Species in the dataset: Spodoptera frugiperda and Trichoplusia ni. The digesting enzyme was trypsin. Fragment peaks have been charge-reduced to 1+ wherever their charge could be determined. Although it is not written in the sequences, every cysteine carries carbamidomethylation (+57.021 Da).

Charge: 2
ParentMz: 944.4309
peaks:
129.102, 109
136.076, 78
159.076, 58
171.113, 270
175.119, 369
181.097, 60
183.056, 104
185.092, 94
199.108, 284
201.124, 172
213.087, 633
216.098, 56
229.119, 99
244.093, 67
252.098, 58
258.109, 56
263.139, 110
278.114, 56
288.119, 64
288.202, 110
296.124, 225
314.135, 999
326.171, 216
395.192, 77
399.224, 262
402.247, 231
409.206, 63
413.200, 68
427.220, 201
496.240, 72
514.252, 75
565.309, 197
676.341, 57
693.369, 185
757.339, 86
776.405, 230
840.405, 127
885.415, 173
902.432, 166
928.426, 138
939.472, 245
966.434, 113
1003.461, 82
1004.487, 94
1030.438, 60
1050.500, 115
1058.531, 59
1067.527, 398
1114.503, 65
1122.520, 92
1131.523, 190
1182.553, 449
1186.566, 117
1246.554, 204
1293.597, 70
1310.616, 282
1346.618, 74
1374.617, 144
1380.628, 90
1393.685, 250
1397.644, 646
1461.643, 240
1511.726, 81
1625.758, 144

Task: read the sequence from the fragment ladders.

From precursor m/z 944.4309 and charge 2+, the neutral mass comes to 1886.847 Da.

y-ion ladder, read starting at the C-terminus, from H2O plus a proton (19.018):
y1 175.119: +156.101 = R
y2 288.202: +113.083 = L/I
y3 402.247: +114.045 = N
y4 565.309: +163.062 = Y
y5 693.369: +128.060 = Q
y6 840.405: +147.036 = M(+15.99)
y7 1003.461: +163.056 = Y
y8 1131.523: +128.062 = Q
y9 1246.554: +115.031 = D
y10 1374.617: +128.063 = Q
y11 1461.643: +87.026 = S
Interval from the last y ion to the full peptide (MH+): 426.21 = a gap (residues unknown)

b series | from N-terminus | start H+ (1.007):
b2 199.108: +198.101 = tentatively P + T, order unknown
b3 314.135: +115.027 = D
b4 427.220: +113.085 = L/I
b5 514.252: +87.032 = S
b7 757.339: +243.087 = tentatively D + Q, or E + N, or G + W, order unknown

That gives [gap 198.101]DLSQDQYM(+15.99)QYNLR; these steps do not settle the rest. Any L could be I.

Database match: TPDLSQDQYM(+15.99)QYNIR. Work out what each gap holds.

The gap of 198.101 is TP, calculated 198.100.
Calculated mass 1886.847 Da; observed 1886.847 Da.

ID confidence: 99%
Labelled peaks: 136.076 Imm-Y | 171.113 a2 | 175.119 y1 | 181.097 b2-H2O | 185.092 internal PD-CO | 199.108 b2 | 201.124 internal LS | 213.087 internal PD | 216.098 internal SQ | 229.119 internal DL | 244.093 internal QD | 278.114 internal YN | 288.202 y2 | 296.124 b3-H2O | 314.135 b3 | 326.171 internal PDL | 399.224 a4 | 402.247 y3 | 409.206 b4-H2O | 413.200 internal PDLS | 427.220 b4 | 496.240 b5-H2O | 514.252 b5 | 565.309 y4 | 676.341 y5-NH3 | 693.369 y5 | 757.339 b7 | 776.405 y6-CH4SO | 840.405 y6 | 939.472 y7-CH4SO | 1003.461 y7 | 1067.527 y8-CH4SO | 1114.503 y8-NH3 | 1131.523 y8 | 1182.553 y9-CH4SO | 1246.554 y9 | 1310.616 y10-CH4SO | 1374.617 y10 | 1397.644 y11-CH4SO | 1461.643 y11 | 1625.758 y13-CH4SO